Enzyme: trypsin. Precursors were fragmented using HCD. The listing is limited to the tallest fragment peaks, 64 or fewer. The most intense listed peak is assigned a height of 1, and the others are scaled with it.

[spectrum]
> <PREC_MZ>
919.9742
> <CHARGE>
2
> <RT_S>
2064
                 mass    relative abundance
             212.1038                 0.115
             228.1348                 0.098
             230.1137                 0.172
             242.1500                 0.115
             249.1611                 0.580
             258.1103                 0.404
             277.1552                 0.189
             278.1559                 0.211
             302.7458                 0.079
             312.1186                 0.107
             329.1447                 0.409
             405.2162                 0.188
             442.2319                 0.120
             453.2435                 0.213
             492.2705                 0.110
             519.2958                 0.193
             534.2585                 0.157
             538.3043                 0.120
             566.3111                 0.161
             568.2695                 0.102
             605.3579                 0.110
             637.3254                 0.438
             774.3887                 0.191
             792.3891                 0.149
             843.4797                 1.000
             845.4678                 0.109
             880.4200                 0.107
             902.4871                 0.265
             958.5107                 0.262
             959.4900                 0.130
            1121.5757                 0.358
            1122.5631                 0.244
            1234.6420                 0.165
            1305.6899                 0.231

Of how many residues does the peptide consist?
Length: 15 residues.

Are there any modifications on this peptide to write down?
No modification to report.

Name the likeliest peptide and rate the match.
YIQEALYDPNIQIMK, 0.99

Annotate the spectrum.
212.1038 is int(PN); 228.1348 is int(NI); 230.1137 is int(QE-CO); 242.1500 is int(IQ); 249.1611 is a(2); 258.1103 is int(QE); 277.1552 is b(2); 278.1559 is y(2); 329.1447 is int(QEA); 405.2162 is b(3); 442.2319 is int(IQEA); 519.2958 is y(4); 534.2585 is b(4); 843.4797 is y(7); 958.5107 is y(8); 1121.5757 is y(9); 1234.6420 is y(10); 1305.6899 is y(11)

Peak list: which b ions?
b2, b3 and b4.

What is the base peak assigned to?
The peak at m/z 843.4797 comes from y(7), that is, the last 7 residues (PNIQIMK), charge 1+.

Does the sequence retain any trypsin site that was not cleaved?
No, none.